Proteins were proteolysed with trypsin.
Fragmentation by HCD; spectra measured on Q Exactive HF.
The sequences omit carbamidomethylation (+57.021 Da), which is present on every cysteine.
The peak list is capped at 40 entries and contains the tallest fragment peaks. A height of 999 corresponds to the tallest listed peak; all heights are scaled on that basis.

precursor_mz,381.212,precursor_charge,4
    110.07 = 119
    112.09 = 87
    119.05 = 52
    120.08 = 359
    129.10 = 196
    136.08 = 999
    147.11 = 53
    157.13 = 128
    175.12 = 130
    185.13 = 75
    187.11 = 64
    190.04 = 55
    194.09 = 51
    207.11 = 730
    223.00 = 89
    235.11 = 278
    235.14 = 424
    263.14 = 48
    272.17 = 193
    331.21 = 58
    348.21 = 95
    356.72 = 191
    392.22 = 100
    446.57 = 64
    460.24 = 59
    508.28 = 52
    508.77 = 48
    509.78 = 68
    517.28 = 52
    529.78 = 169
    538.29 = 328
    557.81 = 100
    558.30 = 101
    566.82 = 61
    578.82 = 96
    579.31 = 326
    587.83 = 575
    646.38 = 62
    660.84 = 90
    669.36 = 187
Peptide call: IAYVSFEQRRPR 0.99
Modifications: none; Elemental formula: C68H108N22O18; Order taken from the database: I1-A2, S5-E7, Q8-R10
Matched peaks:
Imm-R-17: 112.09
Imm-F: 120.08
Imm-Y: 136.08
a2: 157.13
y1: 175.12
b2: 185.13
int. VS: 187.11
int. AY-28: 207.11
int. AY: 235.11
int. YV-28: 235.14
int. YV: 263.14
y2: 272.17
y5-17^2: 348.21
y5^2: 356.72
y9^3: 392.22
y10^3: 446.57
y8-17^2: 529.78
y8^2: 538.29
y9-18^2: 578.82
y9-17^2: 579.31
y9^2: 587.83
y10-17^2: 660.84
y10^2: 669.36